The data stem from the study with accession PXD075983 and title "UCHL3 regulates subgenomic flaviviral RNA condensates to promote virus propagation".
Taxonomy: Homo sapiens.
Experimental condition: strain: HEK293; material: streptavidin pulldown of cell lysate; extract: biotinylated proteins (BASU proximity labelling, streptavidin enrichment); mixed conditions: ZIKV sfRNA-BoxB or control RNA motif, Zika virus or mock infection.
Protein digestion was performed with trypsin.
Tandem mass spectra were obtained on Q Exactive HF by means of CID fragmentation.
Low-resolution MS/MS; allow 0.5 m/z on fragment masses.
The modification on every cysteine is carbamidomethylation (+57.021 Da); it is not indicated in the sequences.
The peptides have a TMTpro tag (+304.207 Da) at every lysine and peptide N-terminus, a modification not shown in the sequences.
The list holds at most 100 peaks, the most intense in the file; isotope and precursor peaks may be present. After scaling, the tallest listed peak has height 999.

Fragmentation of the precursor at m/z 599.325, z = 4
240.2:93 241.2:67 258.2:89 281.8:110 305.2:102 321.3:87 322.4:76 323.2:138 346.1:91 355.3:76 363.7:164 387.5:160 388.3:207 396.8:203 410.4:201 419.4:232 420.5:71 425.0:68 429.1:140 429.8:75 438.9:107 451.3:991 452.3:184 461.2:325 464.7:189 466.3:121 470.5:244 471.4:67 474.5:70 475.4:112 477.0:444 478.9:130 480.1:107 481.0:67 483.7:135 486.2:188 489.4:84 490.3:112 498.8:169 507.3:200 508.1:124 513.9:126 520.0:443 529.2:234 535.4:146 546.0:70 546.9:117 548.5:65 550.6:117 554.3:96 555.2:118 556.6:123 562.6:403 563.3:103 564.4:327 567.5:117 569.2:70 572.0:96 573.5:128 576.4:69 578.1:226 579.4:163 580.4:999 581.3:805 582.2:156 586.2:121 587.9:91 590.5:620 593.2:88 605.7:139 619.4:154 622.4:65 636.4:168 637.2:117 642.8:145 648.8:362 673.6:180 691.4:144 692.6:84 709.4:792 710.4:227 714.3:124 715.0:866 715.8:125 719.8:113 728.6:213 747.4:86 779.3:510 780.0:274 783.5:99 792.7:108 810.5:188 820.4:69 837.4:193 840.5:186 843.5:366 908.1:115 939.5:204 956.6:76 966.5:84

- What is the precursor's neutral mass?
  Mass (neutral) 2393.271 Da, computed as (m/z − 1.00728) × 4.

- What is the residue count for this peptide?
  Residues: 13.

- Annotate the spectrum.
  * 451.3 = y_1
* 580.4 = y_2
* 837.4 = y_4
* 966.5 = y_5
* 728.6 = y_7++
* 622.4 = b_3
* 810.5 = b_5
* 939.5 = b_6
* 470.5 = b_6++
* 498.8 = b_7++
* 715.0 = b_8++
* 779.3 = b_9++
* 908.1 = b_11++
* 820.4 = y_4-NH3
* 507.3 = a_2
* 709.4 = y_3 or b_4
* 843.5 = y_9++ or b_10++
* 452.3 = y_1 13C

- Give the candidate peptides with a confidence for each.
  TESSTEGKEQEEK
Confidence: 0.99

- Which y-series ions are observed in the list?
  y1, y2, y4, y5 and y7.

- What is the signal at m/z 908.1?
  Peak m/z 908.1 -> b_11++: the first 11 residues (TESSTEGKEQE), charge 2+.